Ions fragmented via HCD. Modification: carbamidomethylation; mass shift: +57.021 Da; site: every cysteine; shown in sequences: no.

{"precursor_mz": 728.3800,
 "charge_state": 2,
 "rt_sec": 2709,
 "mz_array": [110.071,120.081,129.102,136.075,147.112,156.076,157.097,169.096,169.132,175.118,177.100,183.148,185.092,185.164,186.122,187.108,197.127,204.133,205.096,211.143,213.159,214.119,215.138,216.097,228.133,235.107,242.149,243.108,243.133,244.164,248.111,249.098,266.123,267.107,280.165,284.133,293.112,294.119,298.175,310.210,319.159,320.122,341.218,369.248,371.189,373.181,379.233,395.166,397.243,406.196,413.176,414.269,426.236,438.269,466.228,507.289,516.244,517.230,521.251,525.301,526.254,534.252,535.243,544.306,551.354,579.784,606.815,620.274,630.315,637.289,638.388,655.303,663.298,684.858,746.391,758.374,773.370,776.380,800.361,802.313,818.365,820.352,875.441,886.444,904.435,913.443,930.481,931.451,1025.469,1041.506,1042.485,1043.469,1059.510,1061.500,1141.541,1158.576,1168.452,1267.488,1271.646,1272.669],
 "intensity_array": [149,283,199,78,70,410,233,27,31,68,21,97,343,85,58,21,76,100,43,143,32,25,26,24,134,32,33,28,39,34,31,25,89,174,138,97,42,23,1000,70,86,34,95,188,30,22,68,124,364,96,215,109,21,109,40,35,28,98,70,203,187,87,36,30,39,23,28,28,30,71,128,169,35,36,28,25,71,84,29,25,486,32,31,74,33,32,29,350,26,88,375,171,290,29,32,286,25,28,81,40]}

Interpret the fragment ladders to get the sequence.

The neutral mass calculated from the precursor m/z 728.3800 and charge 2+ is 1454.745 Da.

y ladder as read from the C-terminus, with water plus a proton (19.018) as the base:
y1 156.076: +137.058 = H
y2 284.133: +128.057 = Q
y3 413.176: +129.043 = E
y4 526.254: +113.078 = L/I
y5 655.303: +129.049 = E
y6 818.365: +163.062 = Y
y7 931.451: +113.086 = L/I
y8 1059.510: +128.059 = Q
y9 1158.576: +99.066 = V
y10 1271.646: +113.070 = L/I
Going from the last y ion to the whole peptide (MH+): 184.11 = possibly A + L/I

b ladder, read from the N-terminal end, beginning with a proton (1.007):
b2 185.092: +184.085 = possibly P + S
b3 298.175: +113.083 = L/I
b4 397.243: +99.068 = V
b5 525.301: +128.058 = Q
b6 638.388: +113.087 = L/I
b8 930.481: +292.093 = possibly E + Y

So far the sequence reads {184.085}LVQLYELEQH, with masses in place of the unread parts. I and L are not distinguished.

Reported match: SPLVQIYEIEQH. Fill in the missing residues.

SP accounts for the 184.085 gap (calc. 184.085).
Peptide mass: 1454.741 Da (calculated).

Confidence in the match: very high, 99%
Annotation: 110.07 H immonium, 136.08 Y immonium, 156.08 y1, 157.10 a2, 183.15 internal-PL-28, 185.09 b2, 185.16 internal-LV-28, 211.14 internal-PL, 213.16 internal-LV, 215.14 internal-EI-28, 228.13 internal-VQ, 242.15 internal-QI, 243.13 internal-EI, 266.12 y2-18, 267.11 y2-17, 280.17 b3-18, 284.13 y2, 293.11 internal-YE, 298.18 b3, 310.21 internal-PLV, 341.22 internal-LVQ, 369.25 a4, 371.19 internal-IEQ, 379.23 b4-18, 395.17 y3-18, 397.24 b4, 406.20 internal-IYE, 413.18 y3, 438.27 internal-PLVQ, 466.23 y7^2+, 507.29 b5-18, 521.25 y8-18^2+, 525.30 b5, 526.25 y4, 534.25 internal-QIYE, 551.35 internal-PLVQI, 637.29 y5-18, 638.39 b6, 655.30 y5, 684.86 y11^2+, 800.36 y6-18, 818.37 y6, 913.44 y7-18, 930.48 b8, 931.45 y7, 1041.51 y8-18, 1042.49 y8-17, 1059.51 y8, 1141.54 y9-17, 1158.58 y9, 1271.65 y10